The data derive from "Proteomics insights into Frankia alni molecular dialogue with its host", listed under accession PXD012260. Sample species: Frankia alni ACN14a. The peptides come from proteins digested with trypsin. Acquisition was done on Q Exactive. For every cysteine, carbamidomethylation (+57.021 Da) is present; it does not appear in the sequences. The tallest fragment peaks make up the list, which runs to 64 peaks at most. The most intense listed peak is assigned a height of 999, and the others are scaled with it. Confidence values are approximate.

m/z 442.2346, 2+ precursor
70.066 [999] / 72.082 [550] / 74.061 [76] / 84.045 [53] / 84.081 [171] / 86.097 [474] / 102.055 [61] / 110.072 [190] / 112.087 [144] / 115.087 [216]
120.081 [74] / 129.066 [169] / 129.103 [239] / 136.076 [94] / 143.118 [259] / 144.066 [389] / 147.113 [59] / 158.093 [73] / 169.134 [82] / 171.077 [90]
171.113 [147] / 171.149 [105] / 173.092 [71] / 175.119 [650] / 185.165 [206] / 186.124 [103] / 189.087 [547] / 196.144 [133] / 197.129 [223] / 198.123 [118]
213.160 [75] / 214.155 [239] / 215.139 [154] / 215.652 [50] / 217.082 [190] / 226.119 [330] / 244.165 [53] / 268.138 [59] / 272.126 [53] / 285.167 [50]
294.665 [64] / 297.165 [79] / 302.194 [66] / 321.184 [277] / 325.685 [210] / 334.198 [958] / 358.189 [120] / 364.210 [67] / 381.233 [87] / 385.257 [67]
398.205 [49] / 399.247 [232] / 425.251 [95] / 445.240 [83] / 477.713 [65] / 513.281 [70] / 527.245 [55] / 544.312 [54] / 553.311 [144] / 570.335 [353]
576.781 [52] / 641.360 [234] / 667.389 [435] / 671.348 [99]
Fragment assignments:
175.119: y(1) +R
385.257: y(3) +PI
570.335: y(5) +QG
667.389: y(6) +P
334.198: y(6)^2+
217.082: b(2) +DT
158.093: y(1)-17
425.251: y(4)-17
553.311: y(5)-17
325.685: y(6)-17^2+
189.087: a(2)
198.123: internal-PQ-28
226.119: internal-PQ
70.066: imm. P
74.061: imm. T
84.045: imm. Q-17
86.097: imm. L/I
112.087: imm. R-17
Proposed sequence: DTPQGPIR
ID confidence: 95%
Alternative assignments: none in contention
Elemental formula: C37H62N12O13
Precursor error: -1.5 ppm
Explained intensity: 49%
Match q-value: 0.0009
Measured neutral mass: 882.455 Da
Order not fixed by the main ion series: D1-T2, Q4-G5, P6-I7